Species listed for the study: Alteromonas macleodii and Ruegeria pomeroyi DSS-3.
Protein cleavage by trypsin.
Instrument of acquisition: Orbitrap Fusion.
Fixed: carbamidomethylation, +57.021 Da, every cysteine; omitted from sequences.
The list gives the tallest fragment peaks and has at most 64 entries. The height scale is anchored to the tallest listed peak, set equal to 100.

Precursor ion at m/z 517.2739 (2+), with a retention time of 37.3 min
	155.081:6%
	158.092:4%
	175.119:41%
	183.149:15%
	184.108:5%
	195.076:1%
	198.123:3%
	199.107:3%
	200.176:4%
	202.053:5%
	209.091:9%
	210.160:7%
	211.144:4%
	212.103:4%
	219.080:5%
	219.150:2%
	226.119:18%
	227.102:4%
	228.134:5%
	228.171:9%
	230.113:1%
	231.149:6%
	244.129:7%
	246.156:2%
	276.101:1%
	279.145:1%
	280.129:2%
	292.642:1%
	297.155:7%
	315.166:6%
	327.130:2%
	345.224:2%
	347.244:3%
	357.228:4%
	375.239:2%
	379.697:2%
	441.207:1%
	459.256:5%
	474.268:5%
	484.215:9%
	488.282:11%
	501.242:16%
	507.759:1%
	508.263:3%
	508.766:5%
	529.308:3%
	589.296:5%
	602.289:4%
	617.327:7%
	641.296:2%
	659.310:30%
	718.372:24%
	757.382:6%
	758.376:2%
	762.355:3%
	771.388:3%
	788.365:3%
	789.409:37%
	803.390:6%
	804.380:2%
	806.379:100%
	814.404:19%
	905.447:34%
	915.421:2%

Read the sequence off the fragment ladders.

The neutral mass of the precursor (m/z 517.2739, 2+) is 1032.533 Da.

Stepping through the y ions from the C-terminus, beginning from water plus a proton (19.018):
y1 175.119: +156.101 = R
y? 501.242: +326.123 = perhaps Y + Y
y? 602.289: +101.047 = T
y? 659.310: +57.021 = G
y? 806.379: +147.069 = F
y? 905.447: +99.068 = V
What is left from the last y ion to MH+: 128.09 = K

In the b series, reading runs from the N-terminus and begins at a proton (1.007):
b2 228.171: +227.164 = possibly K + V
b3 375.239: +147.068 = F

The steps fix KVFGT[326.123 Da]R, where a mass stands for residues that they leave open.

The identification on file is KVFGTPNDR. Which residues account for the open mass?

Gap 326.123 -> PND (326.123)
Its calculated mass is 1032.535 Da, and the precursor gives 1032.533.

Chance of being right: 99%
Peak annotations: y1+ +R at 175.12; y4+ +PND at 501.24; y5+ +T at 602.29; y6+ +G at 659.31; y7+ +F at 806.38; y8+ +V at 905.45; b2+ +KV at 228.17; b3+ +F at 375.24; y1-NH3+ at 158.09; y4-NH3+ at 484.22; y5-H2O++ at 292.64; y6-H2O+ at 641.30; y7-H2O+ at 788.37; b2-H2O+ at 210.16; b2-NH3+ at 211.14; b3-H2O+ at 357.23; a2+ at 200.18; a3+ at 347.24; prec-NH3++ at 508.77; PN-CO internal at 184.11; TP internal at 199.11; PN internal at 212.10; PND internal at 327.13